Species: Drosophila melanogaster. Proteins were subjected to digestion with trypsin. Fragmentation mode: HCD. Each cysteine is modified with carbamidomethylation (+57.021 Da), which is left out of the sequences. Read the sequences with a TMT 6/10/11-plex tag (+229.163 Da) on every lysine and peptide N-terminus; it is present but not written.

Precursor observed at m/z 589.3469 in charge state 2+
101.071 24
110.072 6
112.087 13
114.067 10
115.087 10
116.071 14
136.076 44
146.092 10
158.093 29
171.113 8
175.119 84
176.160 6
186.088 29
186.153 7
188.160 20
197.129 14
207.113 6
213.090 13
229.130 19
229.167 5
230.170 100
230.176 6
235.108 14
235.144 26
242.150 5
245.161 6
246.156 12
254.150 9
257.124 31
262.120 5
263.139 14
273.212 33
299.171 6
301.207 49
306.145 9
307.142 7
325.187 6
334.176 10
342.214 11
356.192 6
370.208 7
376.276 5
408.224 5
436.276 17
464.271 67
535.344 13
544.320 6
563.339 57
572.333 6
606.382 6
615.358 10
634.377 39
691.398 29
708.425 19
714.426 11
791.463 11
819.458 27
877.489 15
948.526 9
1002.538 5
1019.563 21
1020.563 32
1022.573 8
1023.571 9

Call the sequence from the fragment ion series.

Precursor m/z 589.3469 at 2+ works out to 1176.679 Da neutral mass.

The y-ion series, read from the C-terminus, with a start of 19.018 (water plus a proton):
y1 175.119: +156.101 = R
y2 246.156: +71.037 = A
y(n) 544.320: +298.164 = a gap, not read here
y(n) 615.358: +71.038 = A
y(n) 714.426: +99.068 = V
y(n) 877.489: +163.063 = Y
Beyond the last y ion, up to the whole peptide (MH+): 300.20 = A with the terminal +229.16

For the b series, read from the N-terminus and start from a proton (1.007):
b1 301.207: +300.200 = A with the terminal +229.16
b2 464.271: +163.064 = Y
b3 563.339: +99.068 = V
b4 634.377: +71.038 = A
b5 691.398: +57.021 = G
b6 819.458: +128.060 = Q
From the last b ion to the whole peptide (MH+, less water): 340.22 = a gap, not read here

The complement of y 246.156 lies 113.08 from b 819.458: L/I

With a calculated mass of 1176.682 Da, AYVAGQIAR is the matched peptide. The steps do not tell L from I, so the letters chosen there are not shown by the ladders.

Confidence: very strong, 99%
Peak labels: 175.119 [y1]; 246.156 [y2]; 544.320 [y5]; 615.358 [y6]; 714.426 [y7]; 877.489 [y8]; 301.207 [b1]; 464.271 [b2]; 563.339 [b3]; 634.377 [b4]; 691.398 [b5]; 819.458 [b6]; 158.093 [y1-NH3]; 229.130 [y2-NH3]; 342.214 [y3-NH3]; 273.212 [a1]; 436.276 [a2]; 535.344 [a3]; 606.382 [a4]; 791.463 [a6]; 171.113 [int(VA)]; 186.088 [int(GQ)]; 235.144 [int(YV-CO)]; 242.150 [int(QI)]; 257.124 [int(AGQ)]; 263.139 [int(YV)]; 299.171 [int(GQI)]; 334.176 [int(YVA)]; 356.192 [int(VAGQ)]; 370.208 [int(AGQI)]; 101.071 [immonium Q]; 112.087 [immonium R-NH3]; 136.076 [immonium Y]; 230.170 [cleaved tag]